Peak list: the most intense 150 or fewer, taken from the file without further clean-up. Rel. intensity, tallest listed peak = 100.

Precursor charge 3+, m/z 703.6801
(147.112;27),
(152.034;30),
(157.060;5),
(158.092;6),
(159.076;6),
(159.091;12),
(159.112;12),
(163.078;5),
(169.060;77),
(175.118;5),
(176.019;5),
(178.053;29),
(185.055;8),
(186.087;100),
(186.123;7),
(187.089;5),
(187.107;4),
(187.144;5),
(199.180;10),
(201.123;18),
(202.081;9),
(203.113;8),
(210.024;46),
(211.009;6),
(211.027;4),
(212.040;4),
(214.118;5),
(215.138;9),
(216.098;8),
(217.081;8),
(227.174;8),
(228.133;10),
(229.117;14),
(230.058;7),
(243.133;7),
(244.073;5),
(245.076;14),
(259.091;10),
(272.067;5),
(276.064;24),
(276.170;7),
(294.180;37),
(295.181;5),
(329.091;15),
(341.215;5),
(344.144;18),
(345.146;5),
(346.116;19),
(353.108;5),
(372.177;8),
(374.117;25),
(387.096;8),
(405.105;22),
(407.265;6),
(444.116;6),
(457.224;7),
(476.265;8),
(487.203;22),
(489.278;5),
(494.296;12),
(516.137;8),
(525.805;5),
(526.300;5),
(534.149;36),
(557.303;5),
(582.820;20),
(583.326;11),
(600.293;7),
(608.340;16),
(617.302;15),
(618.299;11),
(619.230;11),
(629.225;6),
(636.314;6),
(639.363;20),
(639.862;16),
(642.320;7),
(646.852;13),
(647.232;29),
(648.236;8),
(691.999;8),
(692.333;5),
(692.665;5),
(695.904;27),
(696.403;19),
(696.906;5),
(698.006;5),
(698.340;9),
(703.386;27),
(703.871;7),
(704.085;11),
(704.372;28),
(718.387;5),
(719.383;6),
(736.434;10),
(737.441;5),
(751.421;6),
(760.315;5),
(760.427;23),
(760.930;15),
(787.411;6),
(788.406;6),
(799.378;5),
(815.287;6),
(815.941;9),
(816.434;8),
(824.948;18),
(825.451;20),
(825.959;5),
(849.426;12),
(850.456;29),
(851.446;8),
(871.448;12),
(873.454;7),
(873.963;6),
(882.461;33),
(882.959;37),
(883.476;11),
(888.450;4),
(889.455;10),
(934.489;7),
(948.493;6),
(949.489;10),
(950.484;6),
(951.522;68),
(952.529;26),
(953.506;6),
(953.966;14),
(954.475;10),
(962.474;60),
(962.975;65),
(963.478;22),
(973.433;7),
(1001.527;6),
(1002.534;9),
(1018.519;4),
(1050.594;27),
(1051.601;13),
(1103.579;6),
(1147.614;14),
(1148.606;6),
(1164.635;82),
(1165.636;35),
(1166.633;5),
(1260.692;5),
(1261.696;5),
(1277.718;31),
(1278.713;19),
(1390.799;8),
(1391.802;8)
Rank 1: GQC[Carbamidomethyl]DEELINVTNKNSLFK 99%
PTMs: carbamidomethylation on C3; Theoretical neutral mass: 2108.0208 Da; Error: -1.1 ppm; Backbone bonds with an ion: 15 of 17; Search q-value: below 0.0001; Neutral mass: 2108.018 Da; Order taken from the database: G1-Q2, T11-N12
Identified fragments: 147.112 -> y1; 294.180 -> y2; 407.265 -> y3; 494.296 -> y4; 608.340 -> y5; 736.434 -> y6; 951.522 -> y8; 476.265 -> y8^2; 1050.594 -> y9; 525.805 -> y9^2; 1164.635 -> y10; 582.820 -> y10^2; 1277.718 -> y11; 639.363 -> y11^2; 1390.799 -> y12; 695.904 -> y12^2; 760.427 -> y13^2; 824.948 -> y14^2; 882.461 -> y15^2; 962.474 -> y16^2; 186.087 -> b2; 346.116 -> b3; 276.170 -> y2-H2O; 934.489 -> y8-NH3; 1147.614 -> y10-NH3; 1260.692 -> y11-NH3; 751.421 -> y13-H2O^2; 815.941 -> y14-H2O^2; 873.454 -> y15-H2O^2; 953.966 -> y16-NH3^2; 169.060 -> b2-NH3; 329.091 -> b3-NH3; 444.116 -> b4-NH3; 815.287 -> b7-NH3; 158.092 -> a2; 698.006 -> precursor-NH3^3; 186.123 -> internal-NV-CO; 199.180 -> internal-LI-CO; 201.123 -> internal-VT; 202.081 -> internal-NS; 214.118 -> internal-NV; 215.138 -> internal-EL-CO; 216.098 -> internal-TN; 217.081 -> internal-DE-CO; 227.174 -> internal-LI; 228.133 -> internal-IN; 243.133 -> internal-EL; 245.076 -> internal-DE; 259.091 -> internal-EE; 276.064 -> internal-C[Carbamidomethyl]D; 341.215 -> internal-LIN; 372.177 -> internal-EEL; 374.117 -> internal-DEE; 387.096 -> internal-C[Carbamidomethyl]DE-H2O; 405.105 -> internal-C[Carbamidomethyl]DE; 487.203 -> internal-DEEL; 534.149 -> internal-C[Carbamidomethyl]DEE; 187.089 -> b2 isotope; 295.181 -> y2 isotope; 583.326 -> y10^2 isotope; 639.862 -> y11^2 isotope; 696.403 -> y12^2 isotope; 696.906 -> y12^2 2nd isotope; 698.340 -> precursor-NH3^3 isotope; 737.441 -> y6 isotope; 760.930 -> y13^2 isotope; 825.451 -> y14^2 isotope; 825.959 -> y14^2 2nd isotope; 873.963 -> y15-H2O^2 isotope; 882.959 -> y15^2 isotope; 952.529 -> y8 isotope; 954.475 -> y16-NH3^2 isotope; 962.975 -> y16^2 isotope; 963.478 -> y16^2 2nd isotope; 1051.601 -> y9 isotope; 1165.636 -> y10 isotope; 1166.633 -> y10 2nd isotope; 1261.696 -> y11-NH3 isotope; 1278.713 -> y11 isotope; 1391.802 -> y12 isotope

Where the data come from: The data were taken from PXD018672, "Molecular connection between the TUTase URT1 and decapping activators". Sampled organism(s): Arabidopsis thaliana. The proteins had been digested by trypsin.